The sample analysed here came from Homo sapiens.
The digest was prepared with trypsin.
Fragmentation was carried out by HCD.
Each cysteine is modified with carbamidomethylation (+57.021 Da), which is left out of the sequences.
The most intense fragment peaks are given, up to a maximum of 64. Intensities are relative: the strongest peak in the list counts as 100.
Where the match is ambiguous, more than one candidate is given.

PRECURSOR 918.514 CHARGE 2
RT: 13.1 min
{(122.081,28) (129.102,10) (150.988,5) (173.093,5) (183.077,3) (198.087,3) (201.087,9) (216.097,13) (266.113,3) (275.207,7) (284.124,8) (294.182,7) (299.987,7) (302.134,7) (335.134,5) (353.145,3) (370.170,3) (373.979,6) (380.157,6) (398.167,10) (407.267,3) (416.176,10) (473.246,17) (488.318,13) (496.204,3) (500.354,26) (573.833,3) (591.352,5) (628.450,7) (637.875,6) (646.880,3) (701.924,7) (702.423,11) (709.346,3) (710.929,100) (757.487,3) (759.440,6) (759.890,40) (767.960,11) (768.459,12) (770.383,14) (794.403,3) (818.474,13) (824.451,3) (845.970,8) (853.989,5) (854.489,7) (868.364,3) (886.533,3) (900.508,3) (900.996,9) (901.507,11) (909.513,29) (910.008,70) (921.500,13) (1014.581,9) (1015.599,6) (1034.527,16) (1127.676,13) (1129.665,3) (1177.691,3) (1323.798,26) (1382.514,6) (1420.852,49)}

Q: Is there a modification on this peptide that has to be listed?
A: No modification to report.

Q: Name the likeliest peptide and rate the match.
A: EATNPPVIQEEKPKKK, probability 0.99

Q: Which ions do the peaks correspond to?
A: 275.207 y2, 500.354 y4, 628.450 y5, 757.487 y6, 886.533 y7, 1127.676 y9, 1323.798 y11, 1420.852 y12, 710.929 y12^2, 818.474 y14^2, 853.989 y15^2, 201.087 b2, 302.134 b3, 416.176 b4, 709.346 b7, 129.102 y1-H2O, 701.924 y12-H2O^2, 759.440 y13-NH3^2, 183.077 b2-H2O, 284.124 b3-H2O, 398.167 b4-H2O, 496.204 b5-NH3, 173.093 a2, 909.513 parent-H2O^2, 910.008 parent-NH3^2, 198.087 internal TN-H2O, 216.097 internal TN, 294.182 internal PPV, 407.267 internal PPVI, 854.489 y15^2 iso1